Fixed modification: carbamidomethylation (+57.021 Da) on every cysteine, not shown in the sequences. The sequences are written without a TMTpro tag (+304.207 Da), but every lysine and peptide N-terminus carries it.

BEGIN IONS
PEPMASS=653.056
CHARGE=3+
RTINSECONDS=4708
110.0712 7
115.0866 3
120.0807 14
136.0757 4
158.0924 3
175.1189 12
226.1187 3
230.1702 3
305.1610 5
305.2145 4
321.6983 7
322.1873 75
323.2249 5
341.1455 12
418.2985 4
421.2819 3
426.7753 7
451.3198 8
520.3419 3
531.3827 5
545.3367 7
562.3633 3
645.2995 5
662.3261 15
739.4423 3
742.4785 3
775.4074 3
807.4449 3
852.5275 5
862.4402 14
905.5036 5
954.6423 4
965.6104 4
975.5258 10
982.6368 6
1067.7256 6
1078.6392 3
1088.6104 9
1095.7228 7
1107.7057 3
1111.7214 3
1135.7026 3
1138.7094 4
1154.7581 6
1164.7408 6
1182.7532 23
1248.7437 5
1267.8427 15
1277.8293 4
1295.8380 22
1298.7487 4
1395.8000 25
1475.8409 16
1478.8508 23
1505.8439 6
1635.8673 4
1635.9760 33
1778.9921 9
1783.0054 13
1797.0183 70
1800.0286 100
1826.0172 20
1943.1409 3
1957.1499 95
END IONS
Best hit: TRPPLLISLPQDFR
Confidence: high
Monoisotopic mass: 1956.1481 Da
Share of listed intensity explained: 58%
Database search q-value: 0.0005
Source protein: Partitioning defective 6 homolog alpha (Pard6a, Q6B4M5)
Protein positions: 127-140
Explained peaks: 1957.1499 (precursor); 322.1873 (y2); 1635.9760 (b12); 1395.8000 (y12); 1182.7532 (b8); 1295.8380 (b9); 1267.8427 (a9); 662.3261 (y5); 120.0807 (immonium F); 862.4402 (y7); 175.1189 (y1); 341.1455 (int. PQD); 975.5258 (y8); 1088.6104 (y9); 545.3367 (b2-NH3); 321.6983 (b3-NH3(2+)); 1095.7228 (b7); 1154.7581 (a8); 982.6368 (b6); 1067.7256 (a7); 1164.7408 (b8-H2O); 305.1610 (y2-NH3); 852.5275 (b5-NH3); 645.2995 (y5-NH3); 1277.8293 (b9-H2O); 965.6104 (b6-NH3); 305.2145 (whole tag); 1298.7487 (y11); 954.6423 (a6); 739.4423 (b4-NH3); 421.2819 (int. PPLL); 562.3633 (b2); 158.0924 (y1-NH3); 775.4074 (y6); 226.1187 (int. PQ)

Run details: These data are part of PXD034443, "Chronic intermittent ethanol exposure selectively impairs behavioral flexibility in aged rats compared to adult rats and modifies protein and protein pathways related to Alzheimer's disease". Source organism: Rattus norvegicus. Sample conditions: material: hippocampus; time: aged (70 weeks old at start); tmt mix: ethanol gavage and water gavage rats; fraction: 5. Digested with trypsin. Acquired on Q Exactive HF.